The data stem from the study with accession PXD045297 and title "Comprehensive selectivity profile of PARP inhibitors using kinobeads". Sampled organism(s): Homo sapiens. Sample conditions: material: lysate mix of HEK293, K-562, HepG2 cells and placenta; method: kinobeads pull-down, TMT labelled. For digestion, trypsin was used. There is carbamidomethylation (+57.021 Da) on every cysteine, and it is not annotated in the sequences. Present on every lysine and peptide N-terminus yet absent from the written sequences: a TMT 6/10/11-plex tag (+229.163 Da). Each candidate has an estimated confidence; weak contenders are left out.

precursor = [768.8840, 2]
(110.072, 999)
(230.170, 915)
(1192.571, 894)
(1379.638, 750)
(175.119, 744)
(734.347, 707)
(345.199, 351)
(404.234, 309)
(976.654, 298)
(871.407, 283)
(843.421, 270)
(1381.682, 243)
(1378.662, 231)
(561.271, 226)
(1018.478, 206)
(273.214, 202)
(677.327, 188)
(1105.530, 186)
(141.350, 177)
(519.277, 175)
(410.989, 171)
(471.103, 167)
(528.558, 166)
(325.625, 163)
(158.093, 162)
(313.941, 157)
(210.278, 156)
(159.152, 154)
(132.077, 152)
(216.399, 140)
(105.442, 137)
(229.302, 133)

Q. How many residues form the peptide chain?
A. Length: 13 residues.

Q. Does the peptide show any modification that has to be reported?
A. None to report.

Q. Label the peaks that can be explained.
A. 175.119 y1, 1105.530 y11, 1192.571 y12, 345.199 b1, 677.327 b5, 734.347 b6, 871.407 b7, 1018.478 b8, 158.093 y1-NH3, 843.421 y8-NH3, 404.234 a2, 110.072 H immonium, 230.170 tag ion

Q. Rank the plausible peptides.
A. DSSGTGHFTSGVR
Probability correct: 99%

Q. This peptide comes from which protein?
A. Isoform 2 of Glycogen synthase kinase-3 beta (GSK3B, P49841-2), residues 304 to 316.

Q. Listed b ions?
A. b1, b5, b6, b7 and b8.

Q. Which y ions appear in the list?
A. y1, y11 and y12.

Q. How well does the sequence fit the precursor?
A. The expected m/z is 768.8838, making the error +0.2 ppm.